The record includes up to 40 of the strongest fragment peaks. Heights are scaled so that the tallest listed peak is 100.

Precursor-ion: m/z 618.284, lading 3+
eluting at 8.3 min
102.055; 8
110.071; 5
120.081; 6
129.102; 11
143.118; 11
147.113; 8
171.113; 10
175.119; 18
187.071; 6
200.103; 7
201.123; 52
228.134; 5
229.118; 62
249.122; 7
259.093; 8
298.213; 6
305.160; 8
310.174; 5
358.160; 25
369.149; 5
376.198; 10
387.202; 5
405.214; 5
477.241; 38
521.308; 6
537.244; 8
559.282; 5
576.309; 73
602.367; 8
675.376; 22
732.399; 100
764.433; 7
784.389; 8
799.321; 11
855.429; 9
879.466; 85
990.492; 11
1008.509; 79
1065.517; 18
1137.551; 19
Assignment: SGHSSVEDAQATMELYK
Est. probability: 90%
Close rivals: nothing close
PTMs: none
Molecular formula: C77H121N21O30S
Theoretical neutral mass: 1851.8309 Da
Share of listed intensity explained: 10%
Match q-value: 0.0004
Measured neutral mass: 1851.830 Da
Residues whose order the peaks leave open: S1-S4, S5-D8, A9-Q10, T12-L15
Matched peaks: E immonium 102.055; H immonium 110.071; y1-H2O 129.102; y1 147.113; y2 310.174; b4 369.149; b6-H2O 537.244; y6 784.389; b8 799.321; y7 855.429

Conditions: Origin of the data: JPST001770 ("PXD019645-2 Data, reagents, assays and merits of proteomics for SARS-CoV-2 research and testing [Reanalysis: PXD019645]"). The study provides deep-scale proteomes of cell lines used in SARS-CoV-2 research (Calu-3, Caco-2, ACE2-transfected A549 and Vero E6) and follows proteome changes in Vero E6 cells on viral infection. It also builds spectral libraries for DIA and PRM assays of SARS-CoV-2 proteins. Digestion enzyme: trypsin. Spectrometer: Orbitrap Fusion Lumos.